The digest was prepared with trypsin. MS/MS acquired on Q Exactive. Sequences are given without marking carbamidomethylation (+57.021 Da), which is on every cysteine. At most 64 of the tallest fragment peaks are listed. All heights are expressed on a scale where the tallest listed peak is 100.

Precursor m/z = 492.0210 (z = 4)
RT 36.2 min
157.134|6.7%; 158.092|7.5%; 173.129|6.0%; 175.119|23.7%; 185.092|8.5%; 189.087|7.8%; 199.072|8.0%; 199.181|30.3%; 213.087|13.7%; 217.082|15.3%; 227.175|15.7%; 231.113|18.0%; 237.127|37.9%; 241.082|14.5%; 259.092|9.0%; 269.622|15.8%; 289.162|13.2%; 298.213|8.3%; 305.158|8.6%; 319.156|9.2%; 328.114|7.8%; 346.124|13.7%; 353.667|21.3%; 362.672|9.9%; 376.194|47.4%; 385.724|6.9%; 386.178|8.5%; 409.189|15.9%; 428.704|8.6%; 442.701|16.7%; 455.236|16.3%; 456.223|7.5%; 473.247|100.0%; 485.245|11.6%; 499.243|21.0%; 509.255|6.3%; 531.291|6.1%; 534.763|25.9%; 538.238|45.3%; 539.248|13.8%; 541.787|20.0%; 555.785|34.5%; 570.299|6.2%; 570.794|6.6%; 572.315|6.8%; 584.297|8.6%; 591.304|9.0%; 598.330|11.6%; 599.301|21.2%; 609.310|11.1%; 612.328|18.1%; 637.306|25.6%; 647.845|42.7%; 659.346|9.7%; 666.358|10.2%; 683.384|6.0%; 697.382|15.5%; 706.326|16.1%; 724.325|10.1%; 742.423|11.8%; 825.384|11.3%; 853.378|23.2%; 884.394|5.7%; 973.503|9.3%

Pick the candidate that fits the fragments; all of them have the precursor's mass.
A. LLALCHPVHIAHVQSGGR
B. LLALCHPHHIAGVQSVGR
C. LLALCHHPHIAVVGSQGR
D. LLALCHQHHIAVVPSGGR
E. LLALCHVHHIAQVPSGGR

D (LLALCHQHHIAVVPSGGR). b and y ions with a match: 6 for A, 3 for B, 3 for C, 14 for D and 9 for E.

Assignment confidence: secure
Interpreted peaks:
175.119 → y1+
289.162 → y3+
376.194 → y4+
473.247 → y5+
237.127 → y5++
572.315 → y6+
742.423 → y8+
227.175 → b2+
298.213 → b3+
973.503 → b8+
555.785 → b9++
612.328 → b10++
647.845 → b11++
697.382 → b12++
158.092 → y1-NH3+
455.236 → y5-H2O+
456.223 → y5-NH3+
199.181 → a2+
185.092 → internal-PS